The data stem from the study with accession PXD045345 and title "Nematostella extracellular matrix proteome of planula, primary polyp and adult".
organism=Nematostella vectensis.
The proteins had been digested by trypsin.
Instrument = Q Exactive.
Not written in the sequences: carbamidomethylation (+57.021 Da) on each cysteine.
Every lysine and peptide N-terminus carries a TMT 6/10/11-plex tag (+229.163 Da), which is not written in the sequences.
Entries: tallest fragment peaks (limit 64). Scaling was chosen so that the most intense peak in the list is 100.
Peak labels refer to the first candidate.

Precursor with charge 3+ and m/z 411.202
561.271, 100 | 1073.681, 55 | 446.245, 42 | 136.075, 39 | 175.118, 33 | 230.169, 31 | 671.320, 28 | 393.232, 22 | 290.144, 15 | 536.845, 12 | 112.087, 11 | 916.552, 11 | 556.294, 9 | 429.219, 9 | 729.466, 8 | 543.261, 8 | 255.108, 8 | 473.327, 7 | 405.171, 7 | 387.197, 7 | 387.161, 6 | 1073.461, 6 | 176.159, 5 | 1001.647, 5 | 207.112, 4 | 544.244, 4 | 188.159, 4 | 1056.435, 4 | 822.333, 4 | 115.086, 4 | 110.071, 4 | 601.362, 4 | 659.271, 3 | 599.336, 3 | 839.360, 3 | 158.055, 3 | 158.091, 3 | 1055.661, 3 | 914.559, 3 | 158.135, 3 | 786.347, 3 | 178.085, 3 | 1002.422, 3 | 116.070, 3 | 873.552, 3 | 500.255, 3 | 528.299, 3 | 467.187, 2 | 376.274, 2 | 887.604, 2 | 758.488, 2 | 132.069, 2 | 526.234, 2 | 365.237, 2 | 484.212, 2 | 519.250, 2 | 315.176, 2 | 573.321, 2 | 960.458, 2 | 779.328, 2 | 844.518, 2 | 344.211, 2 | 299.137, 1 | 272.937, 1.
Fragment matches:
112.087: imm R-NH3
136.075: imm Y
158.091: y1-NH3
175.118: y1
230.169: whole tag
290.144: y2
365.237: a1
387.161: int DDR
393.232: b1
429.219: y3-NH3
446.245: y3
528.299: a2
543.261: y4-H2O
544.244: y4-NH3
556.294: b2
561.271: y4
659.271: y5-NH3
671.320: b3
786.347: b4
822.333: y6-NH3
839.360: y6
Proposed peptide: YYDDRDR (99%)
Molecular formula: C50[13C]4H79N14[15N]O18 | Calculated monoisotopic mass: 1230.5832 Da | Share of listed intensity explained: 64% | Cleavages seen: 6 of 6 | Protein: Uncharacterized protein (NEMVEDRAFT_v1g248044, A7SY80) | Protein's organism: Nematostella vectensis | Precursor neutral mass: 1230.584 Da | Stretches of unproven order: none